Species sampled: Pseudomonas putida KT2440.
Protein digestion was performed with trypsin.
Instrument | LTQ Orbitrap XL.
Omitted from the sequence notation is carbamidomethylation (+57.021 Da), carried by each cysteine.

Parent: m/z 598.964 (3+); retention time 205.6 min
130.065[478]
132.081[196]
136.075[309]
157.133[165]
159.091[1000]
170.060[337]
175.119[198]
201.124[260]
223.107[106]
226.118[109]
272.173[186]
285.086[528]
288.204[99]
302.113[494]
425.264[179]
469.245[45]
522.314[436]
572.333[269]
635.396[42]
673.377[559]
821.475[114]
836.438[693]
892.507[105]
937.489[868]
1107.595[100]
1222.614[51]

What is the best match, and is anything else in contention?
WDISADGLTYTFHLR [99%]

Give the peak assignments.
175.119 = y1, 288.204 = y2, 425.264 = y3, 572.333 = y4, 673.377 = y5, 836.438 = y6, 937.489 = y7, 469.245 = y7^2, 1107.595 = y9, 1222.614 = y10, 302.113 = b2, 201.124 = internal IS, 136.075 = imm(Y), 159.091 = imm(W)

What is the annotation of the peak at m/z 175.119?
m/z 175.119: y1, the last residue (R), charge 1+.

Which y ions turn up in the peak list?
y1, y2, y3, y4, y5, y6, y7, y9 and y10.